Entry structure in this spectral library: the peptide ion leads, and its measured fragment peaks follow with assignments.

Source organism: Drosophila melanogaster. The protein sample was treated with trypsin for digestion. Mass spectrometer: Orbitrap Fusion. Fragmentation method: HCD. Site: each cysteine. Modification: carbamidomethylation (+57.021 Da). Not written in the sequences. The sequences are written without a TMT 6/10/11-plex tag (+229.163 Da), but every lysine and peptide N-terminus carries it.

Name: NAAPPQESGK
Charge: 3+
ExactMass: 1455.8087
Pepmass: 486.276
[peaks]
110.071   17 / 115.086   8 / 119.081   3 / 143.118   28 / 155.081   5 / 166.061   3 /
173.128   3 / 176.159   3 / 195.112   9 "internal PP" / 198.124   2 "internal PQ-CO" / 199.071   2 / 212.139   13 /
225.098   7 / 226.118   13 "internal PQ" / 230.113   3 / 230.170   38 "cleaved tag" / 232.157   3 / 234.123   10 /
235.155   4 / 240.650   4 / 243.647   17 / 253.092   3 / 269.124   2 / 280.176   4 /
291.145   2 / 292.173   9 / 295.176   3 / 308.171   13 / 312.169   2 / 322.700   4 /
323.171   13 "internal PPQ" / 344.213   24 "b(1)" / 355.160   4 "internal PQE" / 376.275   30 "y(1)" / 377.193   5 / 380.213   3 "y(5)-H2O 2+" /
387.255   24 "a(2)" / 395.203   12 / 415.250   100 "b(2)" / 424.218   3 / 429.232   3 "y(6)-NH3 2+" / 433.297   31 "y(2)" /
437.745   2 "y(6) 2+" / 452.212   4 "internal PPQE" / 458.292   23 "a(3)" / 463.307   31 / 490.276   6 / 508.287   3 /
520.328   42 "y(3)" / 534.344   21 / 550.340   3 / 583.339   4 "b(4)" / 622.330   10 / 631.360   10 "y(4)-H2O" /
645.376   7 / 649.371   35 "y(4)" / 662.404   7 / 693.366   5 / 742.392   4 / 760.403   15 "y(5)-NH3" /
776.405   2 / 777.431   8 "y(5)" / 839.444   4 / 874.482   9 "y(6)"
Reliability: firm, 99%

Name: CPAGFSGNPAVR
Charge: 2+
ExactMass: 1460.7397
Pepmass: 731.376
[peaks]
110.071   3 / 112.087   4 "immonium R-NH3" / 116.070   4 / 120.081   5 "immonium F" / 141.102   10 "internal PA-CO" / 158.092   5 "y(1)-NH3" /
167.092   14 / 169.097   13 "internal PA" / 173.149   10 / 175.119   37 "y(1)" / 176.159   11 / 186.152   5 /
188.159   9 / 227.138   8 / 227.957   7 / 227.966   5 / 230.170   92 "cleaved tag" / 255.133   4 /
257.160   5 "y(2)-NH3" / 259.103   4 "internal SGN" / 273.211   3 / 320.161   4 / 338.171   12 / 345.192   6 /
356.181   10 / 359.212   4 / 362.205   64 "a(1)" / 376.275   6 / 381.694   4 / 390.200   64 "b(1)" /
409.208   13 / 425.210   5 / 425.250   15 "y(4)-NH3" / 427.217   6 / 442.277   17 "y(4)" / 444.715   4 /
519.295   4 / 530.295   3 "a(3)" / 539.293   4 "y(5)-NH3" / 558.291   6 "b(3)" / 586.262   4 / 614.255   5 /
615.311   12 "b(4)" / 631.284   11 / 700.372   7 "y(7)" / 734.385   6 "a(5)" / 744.445   10 / 762.380   18 "b(5)" /
847.440   4 "y(8)" / 849.411   8 "b(6)" / 904.462   19 "y(9)" / 906.434   9 "b(7)" / 975.496   9 "y(10)" / 992.480   6 "a(8)" /
1020.476   38 "b(8)" / 1054.539   4 "y(11)-H2O" / 1055.524   9 "y(11)-NH3" / 1072.552   100 "y(11)" / 1160.569   3 / 1232.583   25 /
1286.590   5 / 1287.619   5 / 1303.619   48 / 1306.631   23
Reliability: firm, 99%

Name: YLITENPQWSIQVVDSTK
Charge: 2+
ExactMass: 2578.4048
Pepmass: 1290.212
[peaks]
110.071   11 / 119.361   8 / 145.119   9 / 215.140   10 / 221.630   8 / 226.023   8 /
226.118   10 / 227.960   82 / 230.170   100 "cleaved tag" / 230.177   9 / 343.254   21 / 365.237   10 "a(1)" /
368.530   9 / 376.275   28 "y(1)" / 380.198   9 / 393.233   34 "b(1)" / 474.296   15 / 477.324   18 "y(2)" /
499.228   10 "internal PQWS" / 506.317   58 "b(2)" / 564.356   45 "y(3)" / 568.880   10 / 619.399   46 "b(3)" / 680.383   11 /
690.369   14 / 691.372   24 / 716.303   9 / 720.448   22 "b(4)" / 821.502   12 "a(5)" / 849.492   26 "b(5)" /
876.431   24 / 877.436   36 / 906.933   10 / 929.390   11 / 934.456   27 / 963.532   43 "b(6)" /
1005.537   14 / 1006.583   10 / 1033.525   34 / 1162.569   34 / 1179.592   21 / 1206.698   10 /
1348.163   10 / 1617.888   13 / 1786.292   10 / 1929.035   10
Reliability: firm, 99%

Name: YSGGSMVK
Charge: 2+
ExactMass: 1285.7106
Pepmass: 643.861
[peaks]
110.071   4 / 110.263   5 / 125.781   4 / 139.452   4 / 175.119   9 / 176.160   6 /
176.772   4 / 186.153   7 / 188.159   14 / 210.646   3 / 227.963   16 / 230.170   100 "cleaved tag" /
248.180   6 / 352.258   4 / 365.238   12 "a(1)" / 375.272   5 / 376.275   37 "y(1)" / 393.232   17 "b(1)" /
475.344   9 "y(2)" / 480.265   7 "b(2)" / 537.287   5 "b(3)" / 594.309   7 "b(4)" / 606.387   5 "y(3)" / 681.342   22 "b(5)" /
693.417   6 "y(4)" / 727.417   5 / 784.386   14 "a(6)" / 794.374   5 "b(6)-H2O" / 807.459   7 "y(6)" / 812.380   21 "b(6)" /
877.437   5 / 894.490   23 "y(7)" / 911.450   10 "b(7)" / 1057.556   12 / 1095.893   5 / 1128.593   36 /
1128.688   7 / 1129.669   4 / 1131.599   20
Reliability: firm, 99%